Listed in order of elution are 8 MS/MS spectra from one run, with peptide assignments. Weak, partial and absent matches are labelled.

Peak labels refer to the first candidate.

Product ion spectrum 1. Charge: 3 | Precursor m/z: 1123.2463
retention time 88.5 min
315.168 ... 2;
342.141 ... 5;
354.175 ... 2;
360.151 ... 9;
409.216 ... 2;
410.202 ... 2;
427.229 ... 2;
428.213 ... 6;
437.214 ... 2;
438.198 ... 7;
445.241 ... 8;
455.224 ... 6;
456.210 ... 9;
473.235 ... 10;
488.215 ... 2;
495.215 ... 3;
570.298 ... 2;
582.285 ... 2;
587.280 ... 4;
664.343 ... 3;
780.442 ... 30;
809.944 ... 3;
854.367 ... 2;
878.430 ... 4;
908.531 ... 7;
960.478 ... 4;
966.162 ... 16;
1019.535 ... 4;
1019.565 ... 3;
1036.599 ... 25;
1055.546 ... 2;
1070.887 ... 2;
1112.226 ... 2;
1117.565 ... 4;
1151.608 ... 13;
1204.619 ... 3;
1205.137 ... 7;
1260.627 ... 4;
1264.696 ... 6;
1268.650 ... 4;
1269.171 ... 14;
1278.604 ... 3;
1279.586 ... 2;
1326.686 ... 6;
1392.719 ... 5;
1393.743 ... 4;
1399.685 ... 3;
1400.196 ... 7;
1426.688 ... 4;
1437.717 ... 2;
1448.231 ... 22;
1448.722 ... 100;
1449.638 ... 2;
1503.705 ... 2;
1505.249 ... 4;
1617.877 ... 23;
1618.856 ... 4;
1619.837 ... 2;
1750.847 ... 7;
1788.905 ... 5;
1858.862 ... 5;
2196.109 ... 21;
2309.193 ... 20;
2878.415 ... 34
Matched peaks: none
Likeliest peptide: no confident match

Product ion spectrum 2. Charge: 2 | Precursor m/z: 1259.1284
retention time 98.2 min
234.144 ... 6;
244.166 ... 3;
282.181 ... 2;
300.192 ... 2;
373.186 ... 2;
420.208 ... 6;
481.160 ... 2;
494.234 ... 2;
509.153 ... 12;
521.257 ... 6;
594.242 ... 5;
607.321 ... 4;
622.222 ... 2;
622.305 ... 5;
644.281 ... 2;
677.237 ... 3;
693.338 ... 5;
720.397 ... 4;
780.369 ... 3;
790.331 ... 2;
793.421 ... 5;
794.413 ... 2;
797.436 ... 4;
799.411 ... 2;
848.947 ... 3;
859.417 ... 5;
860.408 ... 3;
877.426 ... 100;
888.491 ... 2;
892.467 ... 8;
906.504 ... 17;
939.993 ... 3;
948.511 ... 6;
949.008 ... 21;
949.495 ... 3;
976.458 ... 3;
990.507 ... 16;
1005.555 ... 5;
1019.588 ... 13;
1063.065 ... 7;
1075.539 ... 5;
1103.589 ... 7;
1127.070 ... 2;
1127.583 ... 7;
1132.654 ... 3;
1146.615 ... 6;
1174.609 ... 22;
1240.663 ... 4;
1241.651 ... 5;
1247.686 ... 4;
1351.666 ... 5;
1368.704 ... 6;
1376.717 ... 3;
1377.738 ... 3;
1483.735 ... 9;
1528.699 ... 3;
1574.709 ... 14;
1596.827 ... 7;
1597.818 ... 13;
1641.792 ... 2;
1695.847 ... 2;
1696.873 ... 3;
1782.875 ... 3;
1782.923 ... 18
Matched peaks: 234.144: y2 +SK, 420.208: y4 +GE, 521.257: y5 +T, 622.305: y6 +T, 693.338: y7 +A, 780.369: y8 +S, 877.426: y9 +P, 990.507: y10 +I, 1103.589: y11 +L, 1240.663: y12 +H, 1368.704: y13 +Q, 1483.735: y14 +D, 1596.827: y15 +L, 1782.923: y17 +SV, 948.511: y18²⁺ +L, 1127.070: y21²⁺ +EDI, 509.153: b4, 859.417: y9-H2O, 860.408: y9-NH3, 1351.666: y13-NH3, 939.993: y18-NH3²⁺, 481.160: a4, 282.181: int(LSV-H2O), 300.192: int(LSV), 494.234: int(LDQH)
Likeliest peptide: IC(triox)EDILSVLDQHLIPSATTGESK - 85%; alternatively other - 15%
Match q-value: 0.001
Taxon: Sordaria macrospora
Order not fixed by the main ion series: I1-C2, E3-D4, S7-V8, G20-E21, S22-K23

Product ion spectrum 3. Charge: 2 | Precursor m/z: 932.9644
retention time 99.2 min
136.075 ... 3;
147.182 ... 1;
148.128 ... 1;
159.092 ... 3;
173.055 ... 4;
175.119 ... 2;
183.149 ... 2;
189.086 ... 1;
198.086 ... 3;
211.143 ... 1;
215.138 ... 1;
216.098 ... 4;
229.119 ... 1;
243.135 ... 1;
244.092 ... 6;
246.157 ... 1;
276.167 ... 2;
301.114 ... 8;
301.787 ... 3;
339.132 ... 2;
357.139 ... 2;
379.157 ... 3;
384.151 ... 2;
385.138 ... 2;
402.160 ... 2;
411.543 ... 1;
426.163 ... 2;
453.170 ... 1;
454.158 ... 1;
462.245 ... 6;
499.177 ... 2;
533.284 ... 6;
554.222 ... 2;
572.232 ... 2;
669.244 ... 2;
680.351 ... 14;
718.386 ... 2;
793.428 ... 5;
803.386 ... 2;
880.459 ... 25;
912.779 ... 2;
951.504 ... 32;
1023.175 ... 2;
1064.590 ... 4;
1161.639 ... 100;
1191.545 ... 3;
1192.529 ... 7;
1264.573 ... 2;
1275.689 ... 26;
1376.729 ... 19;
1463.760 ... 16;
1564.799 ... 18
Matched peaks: 175.119: y1 +R, 276.167: y2 +T, 462.245: y3 +W, 533.284: y4 +A, 680.351: y5 +F, 793.428: y6 +I, 880.459: y7 +S, 951.504: y8 +A, 1064.590: y9 +I, 1161.639: y10 +P, 1275.689: y11 +N, 1376.729: y12 +T, 1463.760: y13 +S, 1564.799: y14 +T, 173.055: b2 +GN(deam), 301.114: b3 +Q, 402.160: b4 +T, 384.151: b4-H2O, 385.138: b4-NH3, 572.232: b6-H2O, 183.149: int(PI-CO), 189.086: int(TS), 198.086: int(TN-H2O), 211.143: int(PI), 216.098: int(TN), 244.092: int(N(deam)Q), 159.092: imm(W)
Likeliest peptide: GN(deam)QTSTNPIASIFAWTR - 95%
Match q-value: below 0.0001
Taxon: Sordaria macrospora
Order not fixed by the main ion series: G1-N2

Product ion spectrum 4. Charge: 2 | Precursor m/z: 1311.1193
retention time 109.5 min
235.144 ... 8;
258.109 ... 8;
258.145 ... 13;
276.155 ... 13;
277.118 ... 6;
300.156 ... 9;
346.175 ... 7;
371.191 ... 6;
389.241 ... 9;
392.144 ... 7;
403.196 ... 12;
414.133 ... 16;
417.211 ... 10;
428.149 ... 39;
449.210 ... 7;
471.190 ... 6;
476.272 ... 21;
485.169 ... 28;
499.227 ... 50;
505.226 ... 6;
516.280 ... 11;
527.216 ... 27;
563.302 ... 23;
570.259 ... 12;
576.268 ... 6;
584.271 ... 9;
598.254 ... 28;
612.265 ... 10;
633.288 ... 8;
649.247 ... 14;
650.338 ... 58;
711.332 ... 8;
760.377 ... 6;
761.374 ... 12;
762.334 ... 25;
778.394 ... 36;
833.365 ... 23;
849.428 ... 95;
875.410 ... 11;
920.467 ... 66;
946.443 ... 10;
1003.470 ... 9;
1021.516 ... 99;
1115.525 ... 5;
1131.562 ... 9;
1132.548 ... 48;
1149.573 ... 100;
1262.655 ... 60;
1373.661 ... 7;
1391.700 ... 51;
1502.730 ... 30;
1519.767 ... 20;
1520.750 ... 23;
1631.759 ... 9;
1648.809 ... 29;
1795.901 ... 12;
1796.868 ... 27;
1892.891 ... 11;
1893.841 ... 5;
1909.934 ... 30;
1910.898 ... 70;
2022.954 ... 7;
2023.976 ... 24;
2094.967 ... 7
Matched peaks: 276.155: y2 +EK, 389.241: y3 +L, 476.272: y4 +S, 563.302: y5 +S, 650.338: y6 +S, 778.394: y7 +Q, 849.428: y8 +A, 920.467: y9 +A, 1021.516: y10 +T, 1149.573: y11 +Q, 1262.655: y12 +I, 1391.700: y13 +E, 1519.767: y14 +Q, 760.377: y14²⁺, 1648.809: y15 +E, 1910.898: y17 +DF, 2023.976: y18 +L, 428.149: b3 +LC(triox)Y, 527.216: b4 +V, 598.254: b5 +A, 711.332: b6 +L, 258.145: y2-H2O, 761.374: y7-NH3, 1131.562: y11-H2O, 1132.548: y11-NH3, 1502.730: y14-NH3, 1631.759: y15-NH3, 1892.891: y17-H2O, 570.259: a5, 258.109: int(EQ), 277.118: int(FE), 300.156: int(ALD), 371.191: int(QEI), 392.144: int(DFE), 414.133: int(C(triox)YV), 485.169: int(C(triox)YVA), 505.226: int(LDFE)
Likeliest peptide: LC(triox)YVALDFEQEIQTAAQSSSLEK - 85%; alternatively other - 15%
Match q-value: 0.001
Order not fixed by the main ion series: L1-Y3, D7-F8, E22-K23

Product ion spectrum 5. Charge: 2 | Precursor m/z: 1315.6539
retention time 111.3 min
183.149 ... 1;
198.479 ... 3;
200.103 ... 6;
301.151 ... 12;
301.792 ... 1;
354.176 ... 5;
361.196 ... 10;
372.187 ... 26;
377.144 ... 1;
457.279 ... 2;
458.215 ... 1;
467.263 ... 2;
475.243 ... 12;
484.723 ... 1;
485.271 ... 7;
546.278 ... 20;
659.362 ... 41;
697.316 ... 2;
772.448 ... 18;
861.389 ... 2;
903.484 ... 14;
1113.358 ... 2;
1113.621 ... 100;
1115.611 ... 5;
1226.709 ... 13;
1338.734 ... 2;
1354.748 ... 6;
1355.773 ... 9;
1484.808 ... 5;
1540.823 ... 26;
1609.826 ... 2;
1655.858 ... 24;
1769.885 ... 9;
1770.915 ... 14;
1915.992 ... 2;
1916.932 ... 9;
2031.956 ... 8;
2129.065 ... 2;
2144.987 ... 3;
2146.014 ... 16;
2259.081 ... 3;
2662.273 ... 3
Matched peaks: 361.196: y2 +WR, 475.243: y3 +N, 546.278: y4 +A, 659.362: y5 +L, 772.448: y6 +I, 903.484: y7 +M, 1113.621: y9 +PL, 1226.709: y10 +L, 1354.748: y11 +Q, 1540.823: y13 +GE, 1655.858: y14 +N(deam), 1769.885: y15 +N, 1916.932: y16 +F, 2031.956: y17 +D, 2146.014: y18 +N, 2259.081: y19 +I, 301.151: b3 +TAQ, 372.187: b4 +A, 485.271: b5 +I, 458.215: y3-NH3, 354.176: b4-H2O, 467.263: b5-H2O, 697.316: b7-NH3, 457.279: a5, 200.103: int(AQ), 377.144: int(NDF)
Likeliest peptide: TAQAINDFNN(deam)GEQLPLMILANWR - 98%
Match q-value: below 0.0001
Taxon: Sordaria macrospora
Order not fixed by the main ion series: T1-Q3, G11-E12, P15-L16, W22-R23

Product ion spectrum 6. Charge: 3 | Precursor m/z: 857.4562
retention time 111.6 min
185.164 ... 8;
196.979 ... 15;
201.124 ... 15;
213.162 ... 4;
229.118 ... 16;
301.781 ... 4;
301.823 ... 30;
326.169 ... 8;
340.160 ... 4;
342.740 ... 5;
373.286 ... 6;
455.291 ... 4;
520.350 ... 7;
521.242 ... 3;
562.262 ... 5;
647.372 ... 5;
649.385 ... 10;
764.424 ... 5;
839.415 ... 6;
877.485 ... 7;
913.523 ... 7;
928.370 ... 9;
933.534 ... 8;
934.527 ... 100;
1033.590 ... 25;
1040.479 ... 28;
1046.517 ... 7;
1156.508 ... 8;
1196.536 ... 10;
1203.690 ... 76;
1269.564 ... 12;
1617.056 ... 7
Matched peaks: 373.286: y3 +LLK, 520.350: y4 +F, 649.385: y5 +Q(deam), 764.424: y6 +D, 877.485: y7 +I, 934.527: y8 +G, 1033.590: y9 +V, 1203.690: y11 +GL, 229.118: b2 +VE, 326.169: b3 +P, 201.124: a2, 340.160: int(PAGN)
Likeliest peptide: VEPIDDM(ox)PAGNIVGLVGIDQ(deam)FLLK - 85%; alternatively other - 15%
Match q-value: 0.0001
Taxon: Sordaria macrospora
Order not fixed by the main ion series: V1-E2, I4-V13, G14-L15, L22-K24

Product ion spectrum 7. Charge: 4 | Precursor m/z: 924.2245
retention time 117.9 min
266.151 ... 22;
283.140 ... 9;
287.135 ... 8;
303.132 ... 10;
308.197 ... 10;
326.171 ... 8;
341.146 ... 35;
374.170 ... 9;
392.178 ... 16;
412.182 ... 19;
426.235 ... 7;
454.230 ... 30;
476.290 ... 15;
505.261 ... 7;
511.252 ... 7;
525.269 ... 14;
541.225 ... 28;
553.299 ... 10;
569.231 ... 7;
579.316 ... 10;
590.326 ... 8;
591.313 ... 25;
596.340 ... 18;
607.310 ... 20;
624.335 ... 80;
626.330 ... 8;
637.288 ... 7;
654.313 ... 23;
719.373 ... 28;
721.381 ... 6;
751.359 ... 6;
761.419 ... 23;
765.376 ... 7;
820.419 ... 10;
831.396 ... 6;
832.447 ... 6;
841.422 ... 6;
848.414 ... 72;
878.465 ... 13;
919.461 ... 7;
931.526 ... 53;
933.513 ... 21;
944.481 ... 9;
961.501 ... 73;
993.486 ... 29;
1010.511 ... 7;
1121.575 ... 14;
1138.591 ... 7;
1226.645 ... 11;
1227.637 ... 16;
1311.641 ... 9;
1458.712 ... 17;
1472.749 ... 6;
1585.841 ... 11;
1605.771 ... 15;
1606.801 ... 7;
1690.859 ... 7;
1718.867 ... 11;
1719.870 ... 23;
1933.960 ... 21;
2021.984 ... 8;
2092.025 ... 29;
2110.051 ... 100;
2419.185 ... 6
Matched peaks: 392.178: y5, 505.261: y6 +I, 2110.051: y20, 511.252: b5, 624.335: b6 +L, 721.381: b7 +P, 931.526: b9 +PL, 287.135: y4-H2O, 374.170: y5-H2O, 2092.025: y20-H2O, 607.310: b6-NH3, 596.340: a6, 266.151: int(PPA), 283.140: int(PAN), 303.132: int(SGAS), 308.197: int(LPP), 326.171: int(PID), 341.146: int(PDQ), 412.182: int(APDQ), 454.230: int(PDQL), 476.290: int(PPLPA), 541.225: int(PANEE), 590.326: int(PPLPAN), 591.313: int(PPAPID), 654.313: int(PANEEL)
Likeliest peptide: VAPDQLPPLPANEELPPAPIDSSIDKW(kyn)FFISGASA - 30%; alternatively other - 70%

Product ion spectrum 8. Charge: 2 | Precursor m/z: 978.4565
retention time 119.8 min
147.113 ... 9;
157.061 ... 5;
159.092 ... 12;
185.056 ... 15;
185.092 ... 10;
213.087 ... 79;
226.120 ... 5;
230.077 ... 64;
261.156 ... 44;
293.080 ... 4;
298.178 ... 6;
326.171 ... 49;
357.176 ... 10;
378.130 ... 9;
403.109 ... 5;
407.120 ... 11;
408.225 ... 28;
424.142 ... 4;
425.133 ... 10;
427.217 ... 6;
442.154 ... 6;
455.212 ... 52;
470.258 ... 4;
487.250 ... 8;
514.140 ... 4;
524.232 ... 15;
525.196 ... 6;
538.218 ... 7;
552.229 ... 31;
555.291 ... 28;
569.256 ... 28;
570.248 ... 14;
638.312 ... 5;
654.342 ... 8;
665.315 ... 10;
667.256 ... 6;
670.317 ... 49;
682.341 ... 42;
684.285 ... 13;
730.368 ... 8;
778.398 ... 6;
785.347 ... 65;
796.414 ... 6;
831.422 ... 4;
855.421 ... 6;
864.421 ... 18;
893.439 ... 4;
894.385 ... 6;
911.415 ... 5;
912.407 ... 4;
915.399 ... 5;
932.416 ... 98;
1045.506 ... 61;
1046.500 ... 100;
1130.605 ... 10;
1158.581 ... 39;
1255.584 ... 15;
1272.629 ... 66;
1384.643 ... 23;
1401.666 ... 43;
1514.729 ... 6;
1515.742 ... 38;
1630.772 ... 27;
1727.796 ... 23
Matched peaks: 147.113: y1 +K, 261.156: y2 +N, 408.225: y3 +F, 555.291: y4 +F, 670.317: y5 +D, 785.347: y6 +D, 932.416: y7 +F, 1045.506: y8 +L, 1158.581: y9 +L, 1272.629: y10 +N, 1401.666: y11 +E, 230.077: b2 +NN(deam), 442.154: b4 +PD, 684.285: b6 +LE, 911.415: b8 +NL, 915.399: y7-NH3, 1255.584: y10-NH3, 1384.643: y11-NH3, 424.142: b4-H2O, 425.133: b4-NH3, 538.218: b5-NH3, 667.256: b6-NH3, 894.385: b8-NH3, 185.092: int(N(deam)P-CO), 213.087: int(N(deam)P), 326.171: int(PDL), 357.176: int(LEN), 378.130: int(FDD), 455.212: int(PDLE), 470.258: int(LENL), 525.196: int(FDDF), 569.256: int(PDLEN), 682.341: int(PDLENL)
Likeliest peptide: NN(deam)PDLENLLFDDFFNK - 65%; alternatively N(deam)NPDLENLLFDDFFNK - 25%
Taxon: Sordaria macrospora

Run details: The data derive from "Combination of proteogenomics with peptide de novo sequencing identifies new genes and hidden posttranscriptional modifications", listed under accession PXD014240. Sampled organism(s): Sordaria macrospora. The sample was digested using trypsin.